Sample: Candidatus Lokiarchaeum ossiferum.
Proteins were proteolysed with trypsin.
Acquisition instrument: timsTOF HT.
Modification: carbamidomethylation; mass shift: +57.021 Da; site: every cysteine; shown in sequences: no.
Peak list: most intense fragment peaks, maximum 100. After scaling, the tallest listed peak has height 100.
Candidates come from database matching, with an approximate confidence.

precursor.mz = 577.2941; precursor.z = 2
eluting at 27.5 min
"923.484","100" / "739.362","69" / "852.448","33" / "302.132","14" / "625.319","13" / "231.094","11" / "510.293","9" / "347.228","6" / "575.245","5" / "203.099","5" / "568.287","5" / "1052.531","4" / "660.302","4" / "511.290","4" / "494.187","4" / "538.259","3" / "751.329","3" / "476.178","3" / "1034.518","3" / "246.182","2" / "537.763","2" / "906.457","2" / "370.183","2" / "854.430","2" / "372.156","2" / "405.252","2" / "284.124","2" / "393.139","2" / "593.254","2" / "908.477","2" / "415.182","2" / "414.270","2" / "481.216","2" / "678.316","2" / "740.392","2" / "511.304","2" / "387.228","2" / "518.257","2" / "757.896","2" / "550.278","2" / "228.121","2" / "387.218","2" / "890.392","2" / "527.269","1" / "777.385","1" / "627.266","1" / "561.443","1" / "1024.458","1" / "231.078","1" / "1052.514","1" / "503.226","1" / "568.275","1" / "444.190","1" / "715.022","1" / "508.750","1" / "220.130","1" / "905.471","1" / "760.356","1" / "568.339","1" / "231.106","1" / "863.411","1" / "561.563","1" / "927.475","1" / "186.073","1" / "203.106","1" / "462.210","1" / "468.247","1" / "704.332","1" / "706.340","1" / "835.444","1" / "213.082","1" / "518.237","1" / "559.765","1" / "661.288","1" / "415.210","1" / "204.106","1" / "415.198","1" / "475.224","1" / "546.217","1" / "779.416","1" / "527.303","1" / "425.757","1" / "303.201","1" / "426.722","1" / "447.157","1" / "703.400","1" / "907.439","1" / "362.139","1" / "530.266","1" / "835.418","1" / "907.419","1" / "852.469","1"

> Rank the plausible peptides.
* TEAINDYTVK: near certain, 99%

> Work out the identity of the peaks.
203.106 a2, 231.094 b2, 246.182 y2, 284.124 b3-H2O, 302.132 b3, 347.228 y3, 370.183 y6²⁺, 393.139 internal-NDY, 426.722 y7²⁺, 494.187 internal-NDYT, 510.293 y4, 518.257 y9-NH3²⁺, 568.287 parent-H2O²⁺, 625.319 y5, 627.266 b6-NH3, 739.362 y6, 835.418 y7-NH3, 852.448 y7, 890.392 b8-H2O, 905.471 y8-H2O, 906.457 y8-NH3, 923.484 y8, 1034.518 y9-H2O, 1052.531 y9

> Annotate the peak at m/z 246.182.
m/z 246.182, ion y2, the last 2 residues (VK), charge 1+.